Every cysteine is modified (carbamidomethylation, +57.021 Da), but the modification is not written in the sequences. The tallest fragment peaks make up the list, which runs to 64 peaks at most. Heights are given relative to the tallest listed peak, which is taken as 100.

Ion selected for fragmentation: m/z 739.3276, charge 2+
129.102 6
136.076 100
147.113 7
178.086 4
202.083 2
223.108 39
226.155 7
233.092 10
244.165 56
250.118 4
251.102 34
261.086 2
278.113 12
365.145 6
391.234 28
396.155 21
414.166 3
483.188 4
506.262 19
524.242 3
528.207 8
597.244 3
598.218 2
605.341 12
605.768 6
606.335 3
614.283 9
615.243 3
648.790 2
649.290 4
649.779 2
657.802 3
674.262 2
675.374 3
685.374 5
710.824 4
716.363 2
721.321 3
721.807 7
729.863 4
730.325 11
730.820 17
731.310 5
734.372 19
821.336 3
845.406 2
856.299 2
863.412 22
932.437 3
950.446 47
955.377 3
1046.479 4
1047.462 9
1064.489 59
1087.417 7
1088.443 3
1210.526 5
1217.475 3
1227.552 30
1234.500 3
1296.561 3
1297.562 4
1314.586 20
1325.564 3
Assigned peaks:
147.11 y1
244.17 y2
391.23 y3
506.26 y4
734.37 y6
863.41 y7
950.45 y8
1064.49 y9
1227.55 y10
614.28 y10++
1314.59 y11
657.80 y11++
251.10 b2
414.17 b3
528.21 b4
615.24 b5
1087.42 b9
1234.50 b10
129.10 y1-H2O
226.16 y2-H2O
716.36 y6-H2O
845.41 y7-H2O
932.44 y8-H2O
1046.48 y9-H2O
1047.46 y9-NH3
1210.53 y10-NH3
605.77 y10-NH3++
1297.56 y11-NH3
648.79 y11-H2O++
233.09 b2-H2O
396.16 b3-H2O
598.22 b5-NH3
856.30 b7-NH3
955.38 b8-NH3
223.11 a2
730.33 parent-H2O++
730.82 parent-NH3++
202.08 internal NS
250.12 internal YN-CO
278.11 internal YN
365.15 internal SYN
136.08 Y immonium
649.29 y11-H2O++ M+1
Potential peptides:
#1 YSYNSEEVDFPK | 99%
Monoisotopic mass: 1476.6409 Da
Mass error: -0.2 ppm
Intensity explained: 89%
Observed mass: 1476.641 Da
Residues whose order the peaks leave open: E7-V8

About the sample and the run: Experimental condition: run type: standard. Precursor fragmentation: HCD. Sample: chemically synthesised peptides.